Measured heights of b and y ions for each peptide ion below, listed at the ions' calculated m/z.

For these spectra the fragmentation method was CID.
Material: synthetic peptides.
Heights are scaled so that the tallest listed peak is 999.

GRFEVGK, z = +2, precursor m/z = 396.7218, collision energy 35
147.113=200 <y1>
204.134=310 <y2>
214.130=60 <b2>
303.203=669 <y3>
323.669=70 <b6^2>
361.198=40 <b3>
368.211=20 <y6^2>
432.245=20 <y4>
490.241=999 <b4>
579.314=110 <y5>
589.309=629 <b5>
646.331=819 <b6>

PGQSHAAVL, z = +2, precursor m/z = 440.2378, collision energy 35
132.102=30 <y1>
231.170=110 <y2>
283.140=30 <b3>
289.638=30 <b6^2>
302.207=10 <y3>
325.156=360 <b7^2>
370.172=10 <b4>
373.245=20 <y4>
374.690=999 <b8^2>
507.231=70 <b5>
510.303=20 <y5>
578.268=60 <b6>
597.336=10 <y6>
649.305=290 <b7>
725.394=10 <y7>
748.374=160 <b8>
782.416=20 <y8>

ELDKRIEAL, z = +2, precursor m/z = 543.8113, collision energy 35
203.139=140 <y2>
243.134=100 <b2>
321.682=20 <b5^2>
332.182=30 <y3>
358.161=80 <b3>
365.235=999 <y6^2>
378.224=40 <b6^2>
422.748=420 <y7^2>
442.745=290 <b7^2>
445.266=40 <y4>
478.264=939 <b8^2>
479.290=529 <y8^2>
486.256=759 <b4>
601.367=320 <y5>
642.357=150 <b5>
729.462=609 <y6>
755.441=100 <b6>
844.489=430 <y7>
884.484=100 <b7>
955.521=50 <b8>

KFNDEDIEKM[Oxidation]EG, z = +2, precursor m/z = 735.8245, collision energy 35
352.117=250 <y3>
480.212=250 <y4>
505.241=642 <b4>
598.243=36 <y10^2>
609.255=285 <y5>
634.283=392 <b5>
671.777=107 <y11^2>
698.308=999 <b11^2>
722.339=392 <y6>
749.310=464 <b6>
837.366=178 <y7>
862.394=357 <b7>
966.408=535 <y8>
991.437=678 <b8>
1081.435=107 <y9>
1119.532=856 <b9>
1195.478=143 <y10>
1342.547=357 <y11>

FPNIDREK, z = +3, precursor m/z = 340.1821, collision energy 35
147.113=10 <y1>
216.632=130 <y3^2>
245.128=40 <b2>
330.687=70 <y5^2>
372.195=20 <b6^2>
387.709=210 <y6^2>
432.257=20 <y3>
436.235=999 <y7^2>
436.717=470 <b7^2>
547.283=20 <y4>
587.282=20 <b5>
660.367=10 <y5>

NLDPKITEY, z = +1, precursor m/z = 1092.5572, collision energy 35
440.214=40 <b4>
525.255=30 <y4>
568.309=20 <b5>
653.350=30 <y5>
681.393=170 <b6>
750.403=999 <y6>
782.441=50 <b7>
865.430=30 <y7>
911.483=360 <b8>

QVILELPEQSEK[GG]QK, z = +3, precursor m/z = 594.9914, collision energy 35
228.134=50 <b2>
259.158=10 <y3^2>
275.171=20 <y2>
323.680=50 <y4^2>
341.218=30 <b3>
367.196=40 <y5^2>
431.225=80 <y6^2>
454.302=20 <b4>
517.309=140 <y3>
544.273=809 <y8^2>
583.345=539 <b5>
600.815=290 <y9^2>
646.352=90 <y4>
665.336=999 <y10^2>
696.429=70 <b6>
721.878=829 <y11^2>
733.384=210 <y5>
754.901=10 <b12^2>
778.420=350 <y12^2>
818.931=20 <b13^2>
827.954=10 <y13^2>
861.442=90 <y6>
990.485=30 <y7>
1087.538=50 <y8>

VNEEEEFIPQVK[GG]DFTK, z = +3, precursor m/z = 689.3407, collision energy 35
214.119=40 <b2>
343.161=30 <b3>
395.229=30 <y3>
426.235=20 <y6^2>
472.204=20 <b4>
510.256=40 <y4>
538.790=999 <y8^2>
595.332=140 <y9^2>
601.246=20 <b5>
668.867=60 <y10^2>
730.289=30 <b6>
733.388=90 <y11^2>
752.394=60 <y5>
797.909=200 <y12^2>
851.462=40 <y6>
862.430=210 <y13^2>
877.357=110 <b7>
926.952=549 <y14^2>
979.521=20 <y7>
983.973=210 <y15^2>
990.441=140 <b8>
1076.573=270 <y8>

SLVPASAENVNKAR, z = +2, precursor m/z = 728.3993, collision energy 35
300.192=20 <b3>
488.294=20 <y4>
494.762=50 <y9^2>
530.281=20 <y10^2>
578.807=999 <y11^2>
587.362=10 <y5>
628.341=190 <y12^2>
701.405=50 <y6>
830.448=40 <y7>
901.485=40 <y8>
968.505=20 <b10>
988.517=50 <y9>
1059.554=20 <y10>
1156.607=260 <y11>

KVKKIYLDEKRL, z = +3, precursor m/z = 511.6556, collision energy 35
228.171=43 <b2>
273.174=130 <y4^2>
330.687=65 <y5^2>
356.266=43 <b3>
380.758=43 <b6^2>
387.229=87 <y6^2>
416.298=195 <y3>
437.300=174 <b7^2>
468.761=456 <y7^2>
484.361=87 <b4>
494.813=521 <b8^2>
525.303=65 <y8^2>
545.341=217 <y4>
559.334=130 <b9^2>
589.351=152 <y9^2>
597.445=87 <b5>
623.382=43 <b10^2>
653.398=739 <y10^2>
660.367=261 <y5>
701.432=65 <b11^2>
702.932=999 <y11^2>
760.508=43 <b6>
773.452=87 <y6>
936.515=43 <y7>
988.619=65 <b8>